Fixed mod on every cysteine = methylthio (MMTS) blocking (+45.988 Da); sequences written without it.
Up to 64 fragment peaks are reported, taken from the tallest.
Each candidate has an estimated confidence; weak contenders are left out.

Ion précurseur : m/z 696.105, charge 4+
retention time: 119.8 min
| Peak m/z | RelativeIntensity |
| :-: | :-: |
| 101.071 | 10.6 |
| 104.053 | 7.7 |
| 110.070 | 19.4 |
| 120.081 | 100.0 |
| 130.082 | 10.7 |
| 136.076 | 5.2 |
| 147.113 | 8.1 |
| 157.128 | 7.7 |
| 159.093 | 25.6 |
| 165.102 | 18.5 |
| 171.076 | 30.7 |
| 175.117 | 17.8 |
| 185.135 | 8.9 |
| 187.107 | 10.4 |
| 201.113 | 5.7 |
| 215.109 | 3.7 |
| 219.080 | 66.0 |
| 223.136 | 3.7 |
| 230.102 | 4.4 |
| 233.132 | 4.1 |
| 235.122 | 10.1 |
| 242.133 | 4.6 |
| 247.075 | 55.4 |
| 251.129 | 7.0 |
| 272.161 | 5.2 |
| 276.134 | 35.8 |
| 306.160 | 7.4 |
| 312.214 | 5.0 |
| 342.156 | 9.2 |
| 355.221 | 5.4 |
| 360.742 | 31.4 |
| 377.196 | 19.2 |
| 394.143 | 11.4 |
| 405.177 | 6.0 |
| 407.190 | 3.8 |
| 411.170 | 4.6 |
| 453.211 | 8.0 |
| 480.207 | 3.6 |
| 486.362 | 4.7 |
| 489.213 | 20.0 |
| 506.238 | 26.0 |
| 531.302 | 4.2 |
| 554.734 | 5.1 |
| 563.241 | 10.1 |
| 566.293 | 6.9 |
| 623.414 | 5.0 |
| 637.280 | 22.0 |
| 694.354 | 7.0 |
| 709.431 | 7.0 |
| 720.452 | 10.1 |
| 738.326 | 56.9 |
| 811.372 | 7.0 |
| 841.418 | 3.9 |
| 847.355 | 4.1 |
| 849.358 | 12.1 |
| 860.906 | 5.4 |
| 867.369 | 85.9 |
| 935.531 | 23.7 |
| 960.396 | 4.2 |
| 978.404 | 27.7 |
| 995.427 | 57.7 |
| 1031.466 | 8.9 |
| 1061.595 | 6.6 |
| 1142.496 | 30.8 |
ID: DVTHIQFTSWPDHGVPEDPHLLLK
Est. probability: 90%
Modifications: none
Elemental formula: C128H189N33O37
Matched intensity: 29%
Bonds covered: 10 of 23
Order not shown by the fragments: D1-H4, T8-G14, P16-D18
Ion assignments: imm. Q at 101.071, imm. H at 110.070, imm. F at 120.081, y_1 at 147.113, imm. W at 159.093, a_2 at 187.107, y_5^2+ at 312.214, y_6^2+ at 360.742, b_4 at 453.211, y_4 at 486.362, int. PDHGV at 506.238, y_9^2+ at 531.302, b_5 at 566.293, y_5 at 623.414, b_6 at 694.354, b_14^2+ at 811.372, b_7 at 841.418, b_15^2+ at 860.906, b_18^2+ at 1031.466, y_9 at 1061.595

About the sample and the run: This sample is of Gallus gallus origin. The sample: strain: specific-pathogen-free White Leghorn; material: spleen; time: 4 days post-infection. For digestion, trypsin was used. Mass spectrometer: Q Exactive.